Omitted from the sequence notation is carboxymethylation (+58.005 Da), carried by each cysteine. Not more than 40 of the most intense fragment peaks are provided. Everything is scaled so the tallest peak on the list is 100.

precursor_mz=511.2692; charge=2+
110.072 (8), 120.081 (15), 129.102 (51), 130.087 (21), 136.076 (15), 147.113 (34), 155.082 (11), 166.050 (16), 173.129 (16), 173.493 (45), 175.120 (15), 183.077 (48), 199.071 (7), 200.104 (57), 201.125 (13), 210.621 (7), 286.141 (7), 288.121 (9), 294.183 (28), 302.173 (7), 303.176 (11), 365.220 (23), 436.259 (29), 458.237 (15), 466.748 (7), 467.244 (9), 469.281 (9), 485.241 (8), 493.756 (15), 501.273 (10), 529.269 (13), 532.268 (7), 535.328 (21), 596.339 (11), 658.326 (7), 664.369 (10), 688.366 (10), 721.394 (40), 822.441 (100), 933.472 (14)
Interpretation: AQTGEVAAFK
Confidence: high, 99%
Also possible: n/a
Chemical formula: C45H72N12O15 | Theoretical neutral mass: 1020.5240 Da | Precursor error: -0.2 ppm | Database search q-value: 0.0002 | Taxon: Homo sapiens | Neutral mass: 1020.524 Da | Stretches of unproven order: A1-Q2
Fragment assignments:
110.072 8 ?
120.081 15 immonium F
129.102 51 y1-H2O
130.087 21 y1-NH3
136.076 15 ?
147.113 34 y1
155.082 11 ?
166.050 16 ?
173.129 16 ?
173.493 45 ?
175.120 15 ?
183.077 48 b2-NH3
199.071 7 ?
200.104 57 b2
201.125 13 ?
210.621 7 ?
286.141 7 internal GEV
288.121 9 internal TGE
294.183 28 y2
302.173 7 ?
303.176 11 ?
365.220 23 y3
436.259 29 y4
458.237 15 ?
466.748 7 y9-H2O++
467.244 9 y9-NH3++
469.281 9 ?
485.241 8 ?
493.756 15 ?
501.273 10 ?
529.269 13 ?
532.268 7 ?
535.328 21 y5
596.339 11 ?
658.326 7 ?
664.369 10 y6
688.366 10 ?
721.394 40 y7
822.441 100 y8
933.472 14 y9-NH3

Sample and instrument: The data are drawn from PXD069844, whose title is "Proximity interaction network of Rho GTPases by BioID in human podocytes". The sample derives from Homo sapiens. Conditions of this sample: material: immortalized podocytes, streptavidin pulldown; treatment: BioID bait Cdc42; genotype: wild type. Digestion enzyme: trypsin. The data come from Orbitrap Fusion.